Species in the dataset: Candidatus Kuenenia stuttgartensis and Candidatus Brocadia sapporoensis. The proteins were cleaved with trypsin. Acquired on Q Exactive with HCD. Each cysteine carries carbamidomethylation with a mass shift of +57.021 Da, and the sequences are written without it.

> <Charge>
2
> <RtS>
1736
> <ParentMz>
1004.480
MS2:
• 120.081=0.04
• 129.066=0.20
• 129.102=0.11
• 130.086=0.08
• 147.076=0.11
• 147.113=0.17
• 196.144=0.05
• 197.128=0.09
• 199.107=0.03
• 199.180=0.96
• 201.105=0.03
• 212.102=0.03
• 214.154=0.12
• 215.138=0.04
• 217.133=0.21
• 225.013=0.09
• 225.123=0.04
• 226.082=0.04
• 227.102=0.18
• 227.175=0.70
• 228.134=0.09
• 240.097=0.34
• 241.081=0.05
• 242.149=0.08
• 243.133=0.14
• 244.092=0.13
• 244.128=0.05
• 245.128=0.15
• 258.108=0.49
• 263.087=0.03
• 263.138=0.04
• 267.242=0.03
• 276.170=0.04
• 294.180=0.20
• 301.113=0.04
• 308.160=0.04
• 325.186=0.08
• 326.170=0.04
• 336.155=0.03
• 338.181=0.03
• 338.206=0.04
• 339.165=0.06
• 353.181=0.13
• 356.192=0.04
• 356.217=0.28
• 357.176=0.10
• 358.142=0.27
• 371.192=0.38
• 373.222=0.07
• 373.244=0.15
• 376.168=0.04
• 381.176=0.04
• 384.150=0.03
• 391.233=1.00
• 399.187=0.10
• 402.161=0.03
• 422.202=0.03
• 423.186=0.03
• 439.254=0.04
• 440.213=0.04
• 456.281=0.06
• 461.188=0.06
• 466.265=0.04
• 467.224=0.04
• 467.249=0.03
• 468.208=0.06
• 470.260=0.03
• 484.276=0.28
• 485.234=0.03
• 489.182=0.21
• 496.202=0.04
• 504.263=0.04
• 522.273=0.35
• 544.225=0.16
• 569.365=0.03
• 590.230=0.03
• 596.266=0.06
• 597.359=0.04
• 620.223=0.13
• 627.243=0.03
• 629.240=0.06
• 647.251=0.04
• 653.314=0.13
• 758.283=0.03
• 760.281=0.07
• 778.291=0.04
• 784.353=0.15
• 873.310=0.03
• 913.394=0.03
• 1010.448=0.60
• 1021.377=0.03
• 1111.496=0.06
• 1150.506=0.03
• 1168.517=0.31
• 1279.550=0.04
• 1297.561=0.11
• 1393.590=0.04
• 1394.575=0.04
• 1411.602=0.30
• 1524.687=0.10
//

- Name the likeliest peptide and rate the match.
  IIEQINEGTPEMMMPFK
Chance of being right: 0.99

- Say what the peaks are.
  120.081,immonium F
129.102,y1-H2O
130.086,y1-NH3
147.113,y1
199.107,int. TP
199.180,a2
214.154,int. QI-CO
215.138,int. IE-CO
217.133,int. PF-CO
225.123,int. IE-H2O
226.082,int. NE-H2O
227.102,int. PE
227.175,b2
228.134,int. IN
240.097,int. EQ-H2O
242.149,int. QI
243.133,int. IE
244.092,int. NE
245.128,int. PF
258.108,int. EQ
263.087,int. MM
276.170,y2-H2O
294.180,y2
301.113,int. NEG
338.206,b3-H2O
339.165,int. INE-H2O
353.181,int. IEQ-H2O
356.192,int. QIN
356.217,b3
357.176,int. INE
358.142,int. PEM
371.192,int. IEQ
373.222,y3-H2O
376.168,int. MPF
391.233,y3
402.161,int. NEGT
456.281,a4
466.265,b4-H2O
467.249,b4-NH3
484.276,b4
485.234,int. EQIN
489.182,int. PEMM
504.263,y4-H2O
522.273,y4
569.365,a5
597.359,b5
620.223,int. PEMMM
653.314,y5
784.353,y6
913.394,y7
1010.448,y8
1111.496,y9
1150.506,y10-H2O
1168.517,y10
1279.550,y11-H2O
1297.561,y11
1393.590,y12-H2O
1394.575,y12-NH3
1411.602,y12
1524.687,y13

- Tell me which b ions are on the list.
  b2, b3, b4 and b5.

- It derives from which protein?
  Cytochrome c6 (KsCSTR_48370, A0A6G7GXY1, Kuenenia stuttgartiensis), residues 79 to 95; number of other genes with the same peptide: 2.